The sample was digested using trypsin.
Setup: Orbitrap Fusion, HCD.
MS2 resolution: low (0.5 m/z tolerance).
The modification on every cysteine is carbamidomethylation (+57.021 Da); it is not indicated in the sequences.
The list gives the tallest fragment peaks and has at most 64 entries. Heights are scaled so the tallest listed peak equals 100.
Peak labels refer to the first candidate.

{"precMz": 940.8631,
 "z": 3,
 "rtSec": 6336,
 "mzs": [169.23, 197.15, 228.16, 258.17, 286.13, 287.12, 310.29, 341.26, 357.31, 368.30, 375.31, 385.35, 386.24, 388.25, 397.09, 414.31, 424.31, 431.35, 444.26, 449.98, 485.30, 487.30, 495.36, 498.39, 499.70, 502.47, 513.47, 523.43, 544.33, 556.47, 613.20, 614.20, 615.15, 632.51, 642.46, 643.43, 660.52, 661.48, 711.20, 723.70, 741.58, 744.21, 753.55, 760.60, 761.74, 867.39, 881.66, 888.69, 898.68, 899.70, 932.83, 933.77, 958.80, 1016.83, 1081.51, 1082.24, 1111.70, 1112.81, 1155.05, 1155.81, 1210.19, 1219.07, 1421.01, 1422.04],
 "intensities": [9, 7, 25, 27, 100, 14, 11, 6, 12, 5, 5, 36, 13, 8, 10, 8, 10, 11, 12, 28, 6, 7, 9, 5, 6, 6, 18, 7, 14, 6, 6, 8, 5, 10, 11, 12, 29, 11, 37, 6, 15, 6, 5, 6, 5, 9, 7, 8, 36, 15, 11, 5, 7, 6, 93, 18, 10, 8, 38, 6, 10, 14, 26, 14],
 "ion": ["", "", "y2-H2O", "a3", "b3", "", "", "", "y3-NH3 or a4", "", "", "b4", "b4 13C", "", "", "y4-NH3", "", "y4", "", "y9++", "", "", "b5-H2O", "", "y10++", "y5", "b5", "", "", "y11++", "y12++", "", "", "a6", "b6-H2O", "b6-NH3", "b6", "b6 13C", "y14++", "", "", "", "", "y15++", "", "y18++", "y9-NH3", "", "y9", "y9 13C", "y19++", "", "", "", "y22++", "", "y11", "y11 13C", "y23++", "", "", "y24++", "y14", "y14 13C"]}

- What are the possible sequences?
  1. DGLVQFPTVMGGVVPVINVPGIEAGKVK 99%

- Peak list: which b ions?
  b3, b4, b5 and b6.

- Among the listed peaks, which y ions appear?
  y4, y5, y9, y10, y11, y12, y14, y15, y18, y19, y22, y23 and y24.

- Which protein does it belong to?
  Phosphate-binding protein PstS (Mchl_5180, B7KV03), residues 89 to 116.